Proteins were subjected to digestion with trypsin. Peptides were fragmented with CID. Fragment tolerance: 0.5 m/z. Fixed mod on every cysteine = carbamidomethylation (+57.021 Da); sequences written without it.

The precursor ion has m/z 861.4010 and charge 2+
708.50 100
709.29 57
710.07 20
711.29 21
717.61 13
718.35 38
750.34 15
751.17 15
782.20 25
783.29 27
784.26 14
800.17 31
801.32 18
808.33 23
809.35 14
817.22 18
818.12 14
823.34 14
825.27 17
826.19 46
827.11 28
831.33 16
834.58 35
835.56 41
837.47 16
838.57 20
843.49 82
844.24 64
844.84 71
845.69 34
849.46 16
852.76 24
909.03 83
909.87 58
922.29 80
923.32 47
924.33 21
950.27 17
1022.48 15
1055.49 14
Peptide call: LDATANDVPDDSFDVK [about even, 60%]
Precursor neutral mass: 1720.787 Da
Fragment assignments: 782.20 (b8-H2O), 783.29 (b8-NH3), 784.26 (b8-NH3 isotope), 800.17 (b8), 801.32 (b8 isotope), 825.27 (y7), 922.29 (y8), 923.32 (y8 isotope)